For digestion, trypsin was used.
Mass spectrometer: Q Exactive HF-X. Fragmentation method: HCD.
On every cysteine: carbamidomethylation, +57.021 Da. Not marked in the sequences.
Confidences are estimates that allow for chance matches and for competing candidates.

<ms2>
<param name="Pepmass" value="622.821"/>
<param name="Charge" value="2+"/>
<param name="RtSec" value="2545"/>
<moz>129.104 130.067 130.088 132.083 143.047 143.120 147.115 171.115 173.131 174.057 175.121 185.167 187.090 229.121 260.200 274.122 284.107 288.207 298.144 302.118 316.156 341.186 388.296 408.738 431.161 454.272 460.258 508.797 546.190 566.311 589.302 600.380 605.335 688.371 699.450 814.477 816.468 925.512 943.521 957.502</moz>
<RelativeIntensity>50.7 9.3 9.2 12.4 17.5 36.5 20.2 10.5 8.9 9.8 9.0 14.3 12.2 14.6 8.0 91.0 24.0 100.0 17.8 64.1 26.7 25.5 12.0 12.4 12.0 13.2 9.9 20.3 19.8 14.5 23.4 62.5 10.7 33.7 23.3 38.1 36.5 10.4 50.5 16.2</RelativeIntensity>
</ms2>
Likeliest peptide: DWEDVPDKIK (near certain)
Elemental formula: C56H85N13O19; Intensity explained: 53%; Species: Carnobacterium maltaromaticum; Neutral mass: 1243.627 Da; Stretches of unproven order: D1-W2, P6-D7
Peak identities: 129.104 y1-H2O | 130.088 y1-NH3 | 147.115 y1 | 260.200 y2 | 274.122 a2 | 284.107 b2-H2O | 302.118 b2 | 341.186 internal PDK | 388.296 y3 | 431.161 b3 | 454.272 internal PDKI | 546.190 b4 | 600.380 y5 | 699.450 y6 | 814.477 y7 | 925.512 y8-H2O | 943.521 y8